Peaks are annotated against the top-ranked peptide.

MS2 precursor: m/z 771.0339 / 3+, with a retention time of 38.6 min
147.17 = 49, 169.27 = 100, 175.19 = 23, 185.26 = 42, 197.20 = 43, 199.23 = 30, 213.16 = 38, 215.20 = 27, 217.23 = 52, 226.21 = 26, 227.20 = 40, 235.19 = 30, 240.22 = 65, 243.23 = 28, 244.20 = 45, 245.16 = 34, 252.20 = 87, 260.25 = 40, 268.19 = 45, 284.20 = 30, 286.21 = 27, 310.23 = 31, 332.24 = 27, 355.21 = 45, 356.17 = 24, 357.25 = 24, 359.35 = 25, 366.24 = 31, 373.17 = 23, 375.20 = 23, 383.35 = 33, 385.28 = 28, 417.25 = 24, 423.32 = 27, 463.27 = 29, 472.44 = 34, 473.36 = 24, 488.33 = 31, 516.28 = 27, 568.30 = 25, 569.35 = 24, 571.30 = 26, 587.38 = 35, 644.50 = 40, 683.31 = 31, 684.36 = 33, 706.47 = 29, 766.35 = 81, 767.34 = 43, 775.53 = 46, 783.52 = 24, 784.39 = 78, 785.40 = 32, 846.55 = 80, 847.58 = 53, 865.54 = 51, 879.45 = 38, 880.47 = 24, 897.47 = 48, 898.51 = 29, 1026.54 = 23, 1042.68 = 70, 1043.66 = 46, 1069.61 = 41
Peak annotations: 147.17 -> y1 +K, 260.25 -> y2 +I, 359.35 -> y3 +V, 472.44 -> y4 +L, 587.38 -> y5 +D, 644.50 -> y6 +G, 775.53 -> y7 +M, 846.55 -> y8 +A, 1042.68 -> y10 +PV, 252.20 -> b2 +NH, 366.24 -> b3 +N, 227.20 -> b4++ +S, 568.30 -> b5 +D, 683.31 -> b6 +D, 784.39 -> b7 +T, 897.47 -> b8 +I, 243.23 -> y2-NH3, 235.19 -> b2-NH3, 766.35 -> b7-H2O, 879.45 -> b8-H2O, 1026.54 -> b9 or b19++, 767.34 -> b7-H2O isotope, 785.40 -> b7 isotope, 847.58 -> y8 isotope, 898.51 -> b8 isotope, 1043.66 -> y10 isotope
Peptide: NHNSDDTIEQDPVAMGDLVIK - confident
Modified residues: none
Calculated monoisotopic mass: 2310.0798 Da
Mass error: +0.0 ppm
Share of listed intensity explained: 47%
Bond coverage: 16 of 20
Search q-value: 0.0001
Observed mass: 2310.080 Da
Residues whose order the peaks leave open: N1-H2, E9-D11, P12-V13

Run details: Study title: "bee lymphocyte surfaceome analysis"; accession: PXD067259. The sample material stems from Apis mellifera. Recorded for this sample: material: hemocytes; extract: cell-surface tryptic shaving peptides. The digesting enzyme was trypsin. MS instrument: Orbitrap Exploris 240 | fragmentation: HCD. Fragment masses are of low resolution, good to about 0.5 m/z.